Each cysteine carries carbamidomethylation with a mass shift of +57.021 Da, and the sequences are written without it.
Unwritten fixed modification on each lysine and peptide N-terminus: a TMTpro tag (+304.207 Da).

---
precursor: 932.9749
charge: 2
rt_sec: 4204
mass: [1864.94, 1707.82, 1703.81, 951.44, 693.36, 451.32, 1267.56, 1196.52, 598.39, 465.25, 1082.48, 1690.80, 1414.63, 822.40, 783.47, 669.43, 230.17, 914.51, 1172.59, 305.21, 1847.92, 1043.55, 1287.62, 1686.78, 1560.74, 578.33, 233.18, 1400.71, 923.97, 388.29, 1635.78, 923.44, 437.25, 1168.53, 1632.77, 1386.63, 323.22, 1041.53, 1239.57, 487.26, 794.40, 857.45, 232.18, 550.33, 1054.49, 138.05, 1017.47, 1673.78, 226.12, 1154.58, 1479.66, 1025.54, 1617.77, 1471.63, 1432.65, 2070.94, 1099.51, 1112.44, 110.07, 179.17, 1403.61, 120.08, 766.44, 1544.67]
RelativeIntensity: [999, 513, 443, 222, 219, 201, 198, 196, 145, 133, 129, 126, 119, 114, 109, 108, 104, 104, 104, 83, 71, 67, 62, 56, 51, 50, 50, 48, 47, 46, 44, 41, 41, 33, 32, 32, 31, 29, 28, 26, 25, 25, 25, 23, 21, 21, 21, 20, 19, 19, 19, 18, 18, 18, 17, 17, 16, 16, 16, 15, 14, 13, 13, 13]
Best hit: CLDEEMNAFK
Estimated confidence: 0.99
Not ruled out: none in contention
Molecular formula: C68[13C]14H131N15[15N]4O25S2; Mass error: -0.2 ppm; Explained intensity: 66%; Protein: Septin (Septin6, A0A8I6AA08); Precursor neutral mass: 1863.935 Da
Ions assigned:
ion	m/z
immonium F	120.08
cleaved tag	305.21
a1	437.25
y1	451.32
b1	465.25
a2	550.33
b2	578.33
y2	598.39
y3	669.43
b3	693.36
y4-NH3	766.44
y4	783.47
a4	794.40
b4	822.40
y5	914.51
a5	923.44
parent-H2O++	923.97
b5	951.44
y6-H2O	1025.54
y6	1043.55
a6	1054.49
b6	1082.48
y7-H2O	1154.58
a7	1168.53
y7	1172.59
b7	1196.52
a8	1239.57
b8	1267.56
y8	1287.62
a9	1386.63
y9	1400.71
b9	1414.63
parent	1864.94

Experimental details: In terms of species, the sample is from Rattus norvegicus. Sample conditions: material: hippocampus; time: young adult (8 weeks old at start); tmt mix: ethanol gavage and water gavage rats; fraction: 20. The proteins were cleaved with trypsin. Tandem mass spectra were obtained on Q Exactive HF.